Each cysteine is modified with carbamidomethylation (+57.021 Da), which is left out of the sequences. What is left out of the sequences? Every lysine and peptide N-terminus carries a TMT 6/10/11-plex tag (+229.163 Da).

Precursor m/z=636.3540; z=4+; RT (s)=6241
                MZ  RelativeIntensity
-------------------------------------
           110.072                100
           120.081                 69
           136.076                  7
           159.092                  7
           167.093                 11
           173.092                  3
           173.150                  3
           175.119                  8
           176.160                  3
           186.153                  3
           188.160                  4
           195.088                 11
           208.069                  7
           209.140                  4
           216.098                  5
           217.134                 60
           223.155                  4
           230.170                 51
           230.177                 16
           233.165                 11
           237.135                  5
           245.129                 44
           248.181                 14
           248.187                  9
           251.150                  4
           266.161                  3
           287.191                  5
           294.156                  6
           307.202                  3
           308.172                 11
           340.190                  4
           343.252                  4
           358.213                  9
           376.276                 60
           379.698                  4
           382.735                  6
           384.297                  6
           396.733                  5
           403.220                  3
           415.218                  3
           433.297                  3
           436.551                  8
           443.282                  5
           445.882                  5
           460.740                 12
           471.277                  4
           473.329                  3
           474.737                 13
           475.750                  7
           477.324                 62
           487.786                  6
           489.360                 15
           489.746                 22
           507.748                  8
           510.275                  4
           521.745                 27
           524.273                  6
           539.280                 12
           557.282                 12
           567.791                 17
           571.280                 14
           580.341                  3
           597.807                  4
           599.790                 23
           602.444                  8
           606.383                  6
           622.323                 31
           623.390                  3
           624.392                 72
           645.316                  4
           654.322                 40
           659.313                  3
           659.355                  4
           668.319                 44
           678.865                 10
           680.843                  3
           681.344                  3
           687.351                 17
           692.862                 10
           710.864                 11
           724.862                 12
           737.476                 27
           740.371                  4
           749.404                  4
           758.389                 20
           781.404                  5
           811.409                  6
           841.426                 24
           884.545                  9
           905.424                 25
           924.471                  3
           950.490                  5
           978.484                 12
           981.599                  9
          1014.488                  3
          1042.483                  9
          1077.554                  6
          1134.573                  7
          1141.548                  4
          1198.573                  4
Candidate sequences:
- GPSSEAM(+15.99)HVGHLIPFIFTK | firm
Mods: oxidation on M7
Chemical formula: C112[13C]8H186N26[15N]2O30S
Calculated mass: 2541.3819 Da
Bond coverage: 16 of 18
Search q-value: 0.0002
Observed mass: 2541.387 Da
Marked peaks:
- y1, 376.28
- y2, 477.32
- y3, 624.39
- y4, 737.48
- y5, 884.55
- y6, 981.60
- b1, 287.19
- b3, 471.28
- b5, 687.35
- b6, 758.39
- b7, 905.42
- b8, 1042.48
- b8++, 521.75
- b9, 1141.55
- b9++, 571.28
- b10, 1198.57
- b10++, 599.79
- b11++, 668.32
- b11+++, 445.88
- b12++, 724.86
- b13++, 781.40
- y3-H2O, 606.38
- b7-CH4SO, 841.43
- b8-CH4SO, 978.48
- b9-CH4SO, 1077.55
- b10-CH4SO, 1134.57
- b11-H2O++, 659.31
- a3, 443.28
- a5, 659.36
- a8, 1014.49
- internal GH-CO, 167.09
- internal GH, 195.09
- internal HV-CO, 209.14
- internal PF-CO, 217.13
- internal HL-CO, 223.16
- internal HV, 237.14
- internal PF, 245.13
- internal HL, 251.15
- internal HVG, 294.16
- internal GHL, 308.17
- internal IPF, 358.21
- immonium H, 110.07
- immonium F, 120.08
- tag ion, 230.17

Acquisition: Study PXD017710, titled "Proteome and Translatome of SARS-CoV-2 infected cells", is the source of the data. The sample under study is from Homo sapiens. Conditions of this sample: run type: fraction series; material: cells; fraction: 8. Cleaved with trypsin. Instrument: Q Exactive HF; fragmentation: HCD.